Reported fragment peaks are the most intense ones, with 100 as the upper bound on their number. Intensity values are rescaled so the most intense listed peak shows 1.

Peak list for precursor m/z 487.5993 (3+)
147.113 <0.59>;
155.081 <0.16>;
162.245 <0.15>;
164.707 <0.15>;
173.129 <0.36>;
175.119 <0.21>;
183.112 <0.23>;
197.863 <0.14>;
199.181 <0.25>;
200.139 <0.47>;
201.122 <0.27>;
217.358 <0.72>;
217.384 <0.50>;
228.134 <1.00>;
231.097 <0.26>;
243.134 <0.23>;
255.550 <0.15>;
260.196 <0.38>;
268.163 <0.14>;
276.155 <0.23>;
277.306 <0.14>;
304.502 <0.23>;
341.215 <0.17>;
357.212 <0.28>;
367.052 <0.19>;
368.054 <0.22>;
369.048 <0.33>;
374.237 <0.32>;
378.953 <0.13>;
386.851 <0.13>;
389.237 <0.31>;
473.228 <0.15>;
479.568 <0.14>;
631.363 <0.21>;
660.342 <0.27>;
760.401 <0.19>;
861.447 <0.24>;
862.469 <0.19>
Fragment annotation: 147.113 is y1+, 276.155 is y2+, 389.237 is y3+, 631.363 is y5+, 760.401 is y6+, 861.447 is y7+, 228.134 is b2+, 200.139 is a2+
Ranked matches:
1. NLATTVTEEILEK [high, 99%]
Modified residues: none | Formula: C63H109N15O24 | Theoretical neutral mass: 1459.7770 Da | Mass error: -0.6 ppm | Explained intensity: 31% | Backbone bonds with an ion: 7 of 12 | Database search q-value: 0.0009 | Protein: Heterogeneous nuclear ribonucleoprotein R (HNRNPR, O43390)

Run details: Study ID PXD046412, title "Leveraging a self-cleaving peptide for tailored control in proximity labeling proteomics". Derived from Homo sapiens. Recorded for this sample: material: cells; extract: streptavidin pull-down of biotinylated proteins. The digesting enzyme was trypsin. The peptides were measured on Q Exactive HF. Multiply charged fragments may be listed at their singly charged m/z, since the data were charge-deconvoluted.